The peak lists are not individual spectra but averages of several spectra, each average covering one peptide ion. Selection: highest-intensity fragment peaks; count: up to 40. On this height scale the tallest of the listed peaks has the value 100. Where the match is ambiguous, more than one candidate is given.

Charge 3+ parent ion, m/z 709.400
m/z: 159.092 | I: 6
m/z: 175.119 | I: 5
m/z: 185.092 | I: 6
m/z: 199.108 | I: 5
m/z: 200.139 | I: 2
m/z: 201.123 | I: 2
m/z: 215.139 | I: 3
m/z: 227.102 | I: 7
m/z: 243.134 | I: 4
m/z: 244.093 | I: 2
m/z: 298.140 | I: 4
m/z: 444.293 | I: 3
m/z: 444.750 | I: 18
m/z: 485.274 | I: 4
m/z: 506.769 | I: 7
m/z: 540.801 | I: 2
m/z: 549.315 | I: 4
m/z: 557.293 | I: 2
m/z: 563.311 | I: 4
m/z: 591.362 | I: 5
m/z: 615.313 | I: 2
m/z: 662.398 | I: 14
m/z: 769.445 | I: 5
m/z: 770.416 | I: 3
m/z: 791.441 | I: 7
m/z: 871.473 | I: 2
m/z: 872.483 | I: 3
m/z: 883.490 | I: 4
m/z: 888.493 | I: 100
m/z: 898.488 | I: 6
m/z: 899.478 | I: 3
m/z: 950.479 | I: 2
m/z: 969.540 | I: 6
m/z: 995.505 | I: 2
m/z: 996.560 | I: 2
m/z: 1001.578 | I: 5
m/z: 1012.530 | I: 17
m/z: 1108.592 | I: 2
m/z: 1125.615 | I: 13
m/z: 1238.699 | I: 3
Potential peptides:
1. LEKGEVLENLIPEAFAVVR, 0.99
PTMs: none
Molecular formula: C97H160N24O29
Matched intensity: 84%
Backbone bonds with an ion: 12 of 18
From protein: Protein translocase subunit SecA (secA, P10408)
Position in protein: 54-72
Organism: Escherichia coli
Peak assignments: 175.119 y1, 199.108 internal-PE-CO, 215.139 a2, 227.102 internal-PE, 243.134 b2, 244.093 internal-EN, 298.140 internal-PEA, 444.293 y4, 444.750 y8++, 506.769 b9++, 557.293 b5, 563.311 b10++, 591.362 y5, 615.313 internal-PEAFAV, 662.398 y6, 769.445 b7, 791.441 y7, 871.473 y8-NH3, 888.493 y8, 898.488 b8, 899.478 b8 isotope, 995.505 b9-NH3, 1001.578 y9, 1012.530 b9, 1108.592 b10-NH3, 1125.615 b10, 1238.699 b11

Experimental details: Source organism: Escherichia coli. Note that fragmentation was by HCD.